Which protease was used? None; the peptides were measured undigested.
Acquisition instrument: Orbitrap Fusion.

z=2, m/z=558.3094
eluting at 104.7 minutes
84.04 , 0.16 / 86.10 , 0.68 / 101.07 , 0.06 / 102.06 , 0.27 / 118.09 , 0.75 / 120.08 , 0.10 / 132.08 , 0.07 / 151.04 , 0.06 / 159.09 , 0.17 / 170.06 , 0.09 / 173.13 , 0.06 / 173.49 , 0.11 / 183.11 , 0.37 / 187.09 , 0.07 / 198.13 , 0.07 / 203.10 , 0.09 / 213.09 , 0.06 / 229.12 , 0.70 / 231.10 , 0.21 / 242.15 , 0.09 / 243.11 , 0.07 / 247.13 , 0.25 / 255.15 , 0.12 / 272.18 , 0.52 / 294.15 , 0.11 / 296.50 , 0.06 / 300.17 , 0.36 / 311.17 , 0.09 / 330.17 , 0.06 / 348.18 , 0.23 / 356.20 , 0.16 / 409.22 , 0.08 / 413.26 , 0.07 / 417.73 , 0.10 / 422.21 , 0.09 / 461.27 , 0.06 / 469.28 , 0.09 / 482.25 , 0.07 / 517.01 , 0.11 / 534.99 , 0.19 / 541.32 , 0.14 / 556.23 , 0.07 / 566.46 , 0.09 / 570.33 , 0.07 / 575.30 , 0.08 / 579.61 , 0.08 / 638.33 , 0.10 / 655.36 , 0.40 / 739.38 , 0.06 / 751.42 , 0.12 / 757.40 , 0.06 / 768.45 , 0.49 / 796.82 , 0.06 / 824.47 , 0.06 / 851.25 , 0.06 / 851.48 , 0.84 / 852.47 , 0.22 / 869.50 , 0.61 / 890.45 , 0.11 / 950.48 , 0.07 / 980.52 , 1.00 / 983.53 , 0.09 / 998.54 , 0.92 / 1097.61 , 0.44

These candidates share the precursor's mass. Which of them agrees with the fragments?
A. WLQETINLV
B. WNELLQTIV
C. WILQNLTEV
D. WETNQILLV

It is C, WILQNLTEV. b and y ions matched to peaks: 3 for A, 2 for B, 12 for C and 2 for D.

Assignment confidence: very high
Explained peaks: 998.54 b8; 851.48 b7-H2O; 118.09 y1; 229.12 y2-H2O; 86.10 immonium L/I; 869.50 b7; 272.18 a2; 768.45 b6; 655.36 b5; 300.17 b2; 102.06 immonium E; 247.13 y2; 348.18 y3; 852.47 b7-NH3; 231.10 int TE; 159.09 immonium W; 84.04 immonium E-H2O; 356.20 int LQN; 541.32 b4; 751.42 b6-NH3; 638.33 b5-NH3; 203.10 int TE-CO; 469.28 int ILQN; 242.15 int LQ; 575.30 y5; 243.11 int QN; 413.26 b3; 330.17 y3-H2O; 461.27 y4; 213.09 int TE-H2O; 101.07 immonium Q